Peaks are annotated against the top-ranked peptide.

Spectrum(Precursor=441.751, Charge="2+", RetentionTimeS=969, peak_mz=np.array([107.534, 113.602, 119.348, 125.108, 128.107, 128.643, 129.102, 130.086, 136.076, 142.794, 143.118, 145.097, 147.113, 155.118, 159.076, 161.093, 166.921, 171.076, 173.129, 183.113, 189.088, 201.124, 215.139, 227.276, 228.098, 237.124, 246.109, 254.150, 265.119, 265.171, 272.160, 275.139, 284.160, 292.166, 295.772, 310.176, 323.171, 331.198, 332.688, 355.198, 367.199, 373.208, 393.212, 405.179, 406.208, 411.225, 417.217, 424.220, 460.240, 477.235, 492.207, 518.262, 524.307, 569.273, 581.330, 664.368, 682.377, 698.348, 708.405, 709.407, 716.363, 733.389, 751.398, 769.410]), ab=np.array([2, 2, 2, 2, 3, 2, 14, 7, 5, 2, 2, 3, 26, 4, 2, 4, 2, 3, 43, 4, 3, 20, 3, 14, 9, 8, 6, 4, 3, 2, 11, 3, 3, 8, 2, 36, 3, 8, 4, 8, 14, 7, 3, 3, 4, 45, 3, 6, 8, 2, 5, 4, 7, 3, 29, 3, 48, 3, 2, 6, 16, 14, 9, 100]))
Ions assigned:
129.102  y(1)-H2O
130.086  y(1)-NH3
136.076  Y immonium
147.113  y(1)
159.076  int. TG
161.093  int. ST-CO
171.076  int. ST-H2O
173.129  a(2)
183.113  b(2)-H2O
189.088  int. ST
201.124  b(2)
215.139  int. IT
228.098  int. STG-H2O
237.124  int. TY-CO
246.109  int. STG
254.150  int. TGI-H2O
265.119  int. TY
272.160  int. TGI
284.160  b(3)-H2O
292.166  y(2)-H2O
310.176  y(2)
332.688  y(6)-H2O(2+)
373.208  int. TGIT
393.212  y(3)-H2O
411.225  y(3)
524.307  y(4)
581.330  y(5)
664.368  y(6)-H2O
682.377  y(6)
751.398  y(7)-H2O
769.410  y(7)
Candidate: ISTGITYK
Chance of being right: 99%
Mods: none; Formula: C40H67N9O13; Share of listed intensity explained: 75%; Bonds covered: 7 of 7; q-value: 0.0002; Observed mass: 881.487 Da; Peptide ends: one end was not made by the enzyme

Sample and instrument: Proteins were cut into peptides with trypsin. Fragmented by HCD.